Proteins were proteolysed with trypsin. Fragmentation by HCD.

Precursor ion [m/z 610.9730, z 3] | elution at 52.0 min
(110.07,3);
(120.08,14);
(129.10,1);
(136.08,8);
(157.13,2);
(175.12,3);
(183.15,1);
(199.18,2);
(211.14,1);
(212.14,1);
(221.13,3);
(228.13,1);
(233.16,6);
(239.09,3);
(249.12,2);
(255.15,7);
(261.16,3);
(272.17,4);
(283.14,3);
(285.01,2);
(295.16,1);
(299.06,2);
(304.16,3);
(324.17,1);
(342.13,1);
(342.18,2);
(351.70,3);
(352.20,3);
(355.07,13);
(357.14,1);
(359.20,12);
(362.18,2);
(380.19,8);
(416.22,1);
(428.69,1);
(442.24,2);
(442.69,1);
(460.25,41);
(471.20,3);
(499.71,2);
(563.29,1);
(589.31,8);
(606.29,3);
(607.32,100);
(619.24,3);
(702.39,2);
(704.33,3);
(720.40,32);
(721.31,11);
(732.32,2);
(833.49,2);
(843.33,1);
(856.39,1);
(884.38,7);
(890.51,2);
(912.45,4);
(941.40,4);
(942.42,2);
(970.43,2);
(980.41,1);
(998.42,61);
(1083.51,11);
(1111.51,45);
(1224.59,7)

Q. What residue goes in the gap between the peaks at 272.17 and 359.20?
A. The gap equals 87.03 and corresponds to serine (S), which has a residue mass of 87.03.

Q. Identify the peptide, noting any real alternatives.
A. [+42.0106]-LSHPEDYGGLIFTSPR (prob. 0.99)

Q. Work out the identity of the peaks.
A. 110.07 [immonium H] | 120.08 [immonium F] | 136.08 [immonium Y] | 175.12 [y1] | 221.13 [FT-CO internal] | 228.13 [GGL internal] | 233.16 [IF-CO internal] | 249.12 [FT internal] | 255.15 [y2-NH3] | 261.16 [IF internal] | 272.17 [y2] | 295.16 [y5-H2O(2+)] | 304.16 [y5(2+)] | 342.13 [PED internal] | 342.18 [y3-NH3] | 351.70 [y6-H2O(2+)] | 352.20 [a3] | 359.20 [y3] | 362.18 [b3-H2O] | 380.19 [b3] | 442.24 [y4-H2O] | 442.69 [b7(2+)] | 460.25 [y4] | 471.20 [b8(2+)] | 499.71 [b9(2+)] | 589.31 [y5-H2O] | 606.29 [b5] | 607.32 [y5] | 619.24 [PEDYGG internal] | 702.39 [y6-H2O] | 720.40 [y6] | 721.31 [b6] | 833.49 [y7] | 856.39 [a7] | 884.38 [b7] | 890.51 [y8] | 941.40 [b8] | 970.43 [a9] | 980.41 [b9-H2O] | 998.42 [b9] | 1083.51 [a10] | 1111.51 [b10] | 1224.59 [b11]

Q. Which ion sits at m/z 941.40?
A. The peak at m/z 941.40 comes from b8, that is, the first 8 residues (LSHPEDYG), charge 1+.

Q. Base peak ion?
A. m/z 607.32 corresponds to y5, i.e. the last 5 residues (FTSPR), charge 1+.

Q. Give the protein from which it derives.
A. Uroporphyrinogen-III synthase (Mgu, P10746), residues 50 to 65.